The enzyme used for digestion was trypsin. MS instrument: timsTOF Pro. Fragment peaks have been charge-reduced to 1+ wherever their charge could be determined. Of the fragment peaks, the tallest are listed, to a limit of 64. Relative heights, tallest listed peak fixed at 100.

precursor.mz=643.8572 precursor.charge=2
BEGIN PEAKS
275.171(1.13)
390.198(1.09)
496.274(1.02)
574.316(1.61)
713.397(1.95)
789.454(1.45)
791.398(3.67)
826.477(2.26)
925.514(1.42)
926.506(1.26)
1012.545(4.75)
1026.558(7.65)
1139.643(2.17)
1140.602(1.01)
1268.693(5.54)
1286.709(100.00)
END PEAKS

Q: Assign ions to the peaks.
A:
275.171: y2 +QK
390.198: y3 +D
574.316: y5 +LA
925.514: y7 +HK(+86.04)
1026.558: y8 +T
1139.643: y9 +L
713.397: b5
826.477: b6 +L
1012.545: b8 +AD
1140.602: b9 +Q
1286.709: precursor

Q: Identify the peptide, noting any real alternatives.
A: FLTHK(+86.04)LADQK (high, 90%)

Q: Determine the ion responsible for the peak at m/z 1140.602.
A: The peak at m/z 1140.602 is assigned to b9, which represents the first 9 residues (FLTHKLADQ), charge 1+.

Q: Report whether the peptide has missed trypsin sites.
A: The peptide contains none.